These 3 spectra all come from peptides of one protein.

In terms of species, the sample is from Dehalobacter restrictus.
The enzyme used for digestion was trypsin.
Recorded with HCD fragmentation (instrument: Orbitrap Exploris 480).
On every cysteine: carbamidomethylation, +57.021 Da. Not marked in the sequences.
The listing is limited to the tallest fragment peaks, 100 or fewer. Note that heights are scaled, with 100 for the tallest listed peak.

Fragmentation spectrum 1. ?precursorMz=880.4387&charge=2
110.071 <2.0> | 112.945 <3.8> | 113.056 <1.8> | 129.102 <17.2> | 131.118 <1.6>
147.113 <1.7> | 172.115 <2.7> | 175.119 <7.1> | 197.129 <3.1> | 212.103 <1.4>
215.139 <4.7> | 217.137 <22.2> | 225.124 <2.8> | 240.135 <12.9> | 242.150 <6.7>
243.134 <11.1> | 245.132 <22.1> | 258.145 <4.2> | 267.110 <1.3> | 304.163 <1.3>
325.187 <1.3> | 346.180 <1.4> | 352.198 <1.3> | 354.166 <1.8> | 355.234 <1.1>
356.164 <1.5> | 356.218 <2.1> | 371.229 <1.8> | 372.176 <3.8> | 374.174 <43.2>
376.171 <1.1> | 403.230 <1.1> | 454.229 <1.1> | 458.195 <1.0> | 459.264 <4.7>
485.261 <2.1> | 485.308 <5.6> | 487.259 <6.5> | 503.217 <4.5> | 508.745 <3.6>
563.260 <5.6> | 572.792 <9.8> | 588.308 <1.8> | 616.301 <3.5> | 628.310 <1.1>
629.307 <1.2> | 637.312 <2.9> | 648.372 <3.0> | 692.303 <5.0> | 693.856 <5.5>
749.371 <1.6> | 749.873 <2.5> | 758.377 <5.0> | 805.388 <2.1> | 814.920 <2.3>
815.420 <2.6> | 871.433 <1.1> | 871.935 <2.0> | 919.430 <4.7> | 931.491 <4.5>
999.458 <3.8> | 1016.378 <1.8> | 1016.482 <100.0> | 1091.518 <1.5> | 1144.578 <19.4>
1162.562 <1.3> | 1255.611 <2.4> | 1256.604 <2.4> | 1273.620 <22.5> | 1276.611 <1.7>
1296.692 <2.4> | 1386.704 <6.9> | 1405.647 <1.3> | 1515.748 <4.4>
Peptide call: MLEIEKPNIECVER
Conf.: 0.99
Labelled peaks: y1 = 175.12 | internal-PN = 212.10 | internal-LE-CO = 215.14 | a2 = 217.14 | internal-LE-H2O = 225.12 | internal-EK-H2O = 240.14 | internal-LE = 243.13 | b2 = 245.13 | internal-EK = 258.15 | y2 = 304.16 | internal-PNI = 325.19 | a3 = 346.18 | internal-EIE-H2O = 354.17 | b3-H2O = 356.16 | internal-LEI = 356.22 | internal-IEK = 371.23 | internal-EIE = 372.18 | b3 = 374.17 | y3 = 403.23 | internal-PNIE = 454.23 | a4 = 459.26 | internal-LEIE = 485.26 | b4 = 487.26 | y8^2 = 508.75 | y4 = 563.26 | y9^2 = 572.79 | a5 = 588.31 | b5 = 616.30 | y10-H2O^2 = 628.31 | y10^2 = 637.31 | y5 = 692.30 | y11^2 = 693.86 | y12-H2O^2 = 749.37 | y12-H2O^2+i = 749.87 | y12^2 = 758.38 | y6 = 805.39 | y13^2 = 814.92 | y13^2+i = 815.42 | parent-H2O^2 = 871.43 | parent-H2O^2+i = 871.94 | y7 = 919.43 | y8-NH3 = 999.46 | y8 = 1016.48 | y9 = 1144.58 | y10-H2O = 1255.61 | y10-NH3 = 1256.60 | y10 = 1273.62 | y11 = 1386.70 | y12 = 1515.75

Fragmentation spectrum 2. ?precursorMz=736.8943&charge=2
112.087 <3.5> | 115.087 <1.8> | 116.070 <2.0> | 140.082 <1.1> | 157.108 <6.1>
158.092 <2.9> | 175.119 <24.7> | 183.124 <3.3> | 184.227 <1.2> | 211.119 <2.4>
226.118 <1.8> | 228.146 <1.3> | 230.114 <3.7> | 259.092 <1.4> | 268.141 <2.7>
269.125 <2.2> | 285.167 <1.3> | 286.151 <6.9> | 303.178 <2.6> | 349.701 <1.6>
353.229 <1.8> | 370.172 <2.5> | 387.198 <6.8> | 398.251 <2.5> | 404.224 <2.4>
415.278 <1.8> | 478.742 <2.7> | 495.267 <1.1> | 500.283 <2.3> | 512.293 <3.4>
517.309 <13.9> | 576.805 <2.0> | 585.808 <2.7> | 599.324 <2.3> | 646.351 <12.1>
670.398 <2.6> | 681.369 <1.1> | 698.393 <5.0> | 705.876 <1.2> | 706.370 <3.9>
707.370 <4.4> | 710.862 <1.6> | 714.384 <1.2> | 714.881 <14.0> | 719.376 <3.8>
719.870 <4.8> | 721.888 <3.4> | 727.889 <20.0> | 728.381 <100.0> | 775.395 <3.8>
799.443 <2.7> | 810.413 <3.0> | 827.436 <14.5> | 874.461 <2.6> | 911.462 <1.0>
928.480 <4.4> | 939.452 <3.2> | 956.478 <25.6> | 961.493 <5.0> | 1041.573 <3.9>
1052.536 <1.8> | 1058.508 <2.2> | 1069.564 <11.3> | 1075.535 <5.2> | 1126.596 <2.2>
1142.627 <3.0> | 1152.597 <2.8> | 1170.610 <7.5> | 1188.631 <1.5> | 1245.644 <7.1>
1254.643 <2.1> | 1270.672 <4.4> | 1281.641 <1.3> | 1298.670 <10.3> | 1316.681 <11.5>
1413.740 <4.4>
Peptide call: RAGINSVEELTQR
Conf.: 0.99
Labelled peaks: immonium R-NH3 = 112.09 | y1-H2O = 157.11 | y1-NH3 = 158.09 | y1 = 175.12 | b2-NH3 = 211.12 | b2 = 228.15 | internal-TQ = 230.11 | internal-EE = 259.09 | b3-NH3 = 268.14 | b3 = 285.17 | y2-NH3 = 286.15 | y2 = 303.18 | b7^2 = 349.70 | y3-NH3 = 387.20 | b4 = 398.25 | y3 = 404.22 | b9^2 = 478.74 | b5-NH3 = 495.27 | y4-NH3 = 500.28 | b5 = 512.29 | y4 = 517.31 | b11-H2O^2 = 576.81 | b11^2 = 585.81 | b6 = 599.32 | y5 = 646.35 | a7 = 670.40 | b7-NH3 = 681.37 | b7 = 698.39 | parent-H2O^2 = 727.89 | parent-NH3^2 = 728.38 | y6 = 775.40 | a8 = 799.44 | b8-NH3 = 810.41 | b8 = 827.44 | y7 = 874.46 | a9 = 928.48 | b9-NH3 = 939.45 | b9 = 956.48 | y8 = 961.49 | a10 = 1041.57 | b10-NH3 = 1052.54 | y9-NH3 = 1058.51 | b10 = 1069.56 | y9 = 1075.54 | b11-H2O = 1152.60 | b11 = 1170.61 | y10 = 1188.63 | y11 = 1245.64 | a12 = 1270.67 | b12-NH3 = 1281.64 | b12 = 1298.67 | y12 = 1316.68

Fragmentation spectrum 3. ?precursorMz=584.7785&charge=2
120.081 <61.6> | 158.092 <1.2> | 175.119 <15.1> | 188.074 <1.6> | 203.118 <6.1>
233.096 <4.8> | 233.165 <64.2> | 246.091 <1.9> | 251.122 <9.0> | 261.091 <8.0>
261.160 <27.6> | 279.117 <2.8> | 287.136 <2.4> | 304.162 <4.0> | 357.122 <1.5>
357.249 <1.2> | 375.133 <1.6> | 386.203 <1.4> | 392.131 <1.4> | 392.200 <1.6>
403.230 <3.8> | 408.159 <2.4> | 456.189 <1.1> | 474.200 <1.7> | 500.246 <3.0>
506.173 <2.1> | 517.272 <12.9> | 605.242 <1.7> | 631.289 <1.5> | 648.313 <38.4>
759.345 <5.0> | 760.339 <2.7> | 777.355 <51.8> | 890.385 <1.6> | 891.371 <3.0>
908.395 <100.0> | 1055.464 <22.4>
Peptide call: LFMEMNVER
Conf.: 0.99
Labelled peaks: immonium F = 120.08 | y1-NH3 = 158.09 | y1 = 175.12 | internal-ME-CO = 233.10 | a2 = 233.17 | internal-MN = 246.09 | internal-FM-CO = 251.12 | internal-ME = 261.09 | b2 = 261.16 | internal-FM = 279.12 | y2-NH3 = 287.14 | y2 = 304.16 | internal-EMN-H2O = 357.12 | internal-EMN = 375.13 | y3-NH3 = 386.20 | internal-MEM = 392.13 | b3 = 392.20 | y3 = 403.23 | internal-FME = 408.16 | internal-EMNV = 474.20 | y4-NH3 = 500.25 | internal-MEMN = 506.17 | y4 = 517.27 | y5-NH3 = 631.29 | y5 = 648.31 | y6-H2O = 759.35 | y6 = 777.36 | y7-H2O = 890.39 | y7-NH3 = 891.37 | y7 = 908.40 | y8 = 1055.46

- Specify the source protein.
  DNA-directed RNA polymerase subunit alpha (rpoA, A0A857DEH5).

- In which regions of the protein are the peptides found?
  MLEIEKPNIECVER (1-14), LFMEMNVER (136-144), RAGINSVEELTQR (268-280).

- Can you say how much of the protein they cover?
  11% coverage, from 36 of 315 residues.